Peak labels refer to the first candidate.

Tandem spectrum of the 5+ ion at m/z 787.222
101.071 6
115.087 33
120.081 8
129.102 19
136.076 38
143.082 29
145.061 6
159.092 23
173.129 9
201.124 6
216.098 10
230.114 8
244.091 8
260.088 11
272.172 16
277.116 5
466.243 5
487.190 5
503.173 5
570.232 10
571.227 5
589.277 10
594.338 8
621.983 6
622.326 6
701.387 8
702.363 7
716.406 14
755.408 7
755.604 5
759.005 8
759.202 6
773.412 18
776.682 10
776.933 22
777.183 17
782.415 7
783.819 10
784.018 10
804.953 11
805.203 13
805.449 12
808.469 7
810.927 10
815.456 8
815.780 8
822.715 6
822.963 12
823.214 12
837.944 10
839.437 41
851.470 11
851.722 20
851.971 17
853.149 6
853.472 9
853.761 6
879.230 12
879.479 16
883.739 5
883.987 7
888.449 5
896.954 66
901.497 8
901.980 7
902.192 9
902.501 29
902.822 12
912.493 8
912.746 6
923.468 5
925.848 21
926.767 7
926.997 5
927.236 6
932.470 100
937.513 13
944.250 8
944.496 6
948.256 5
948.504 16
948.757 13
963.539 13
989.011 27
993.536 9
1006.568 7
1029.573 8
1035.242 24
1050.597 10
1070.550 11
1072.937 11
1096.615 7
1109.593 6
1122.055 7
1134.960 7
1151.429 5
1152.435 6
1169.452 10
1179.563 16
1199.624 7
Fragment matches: 136.08: immonium Y, 115.09: a2, 143.08: b2, 1035.24: y26^3, 159.09: immonium W, 925.85: y23^3, 716.41: y12^2, 937.51: y7, 963.54: y24^3, 1072.94: y27^3, 260.09: int SGD, 216.10: int ASG, 783.82: p-17^5, 837.94: y14^2, 1050.60: y8, 784.02: p-17^5 isotope, 815.46: y20^3, 120.08: immonium F, 594.34: y4, 701.39: y17^3, 230.11: b3, 1134.96: y29^3, 808.47: y6, 901.98: y15^2, 1096.62: y28^3, 101.07: immonium Q, 853.15: y21^3, 466.24: y3
Suggested sequence: AASGDQDALSQLAFIKVDWLKENPANVIETLKQYR (0.99)
Molecular formula: C176H279N47O55; Matched intensity: 29%; Bonds covered: 19 of 34; Observed mass: 3931.074 Da

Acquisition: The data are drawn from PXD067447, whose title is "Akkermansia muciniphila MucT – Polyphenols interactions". Source organism: Akkermansia muciniphila ATCC BAA-835. Cell pellets lysed by sonication in Tris buffer, proteins reduced, alkylated and trypsin digested; peptides analysed by nanoLC-MS/MS on an nLC1000 with an Orbitrap Exploris 480. Experimental condition: strain: MucT (ATCC BAA-835); material: cells; medium: basal medium; treatment: vehicle control; time: 21 h. Digestion was done with trypsin. Instrument: Orbitrap Exploris 480, HCD.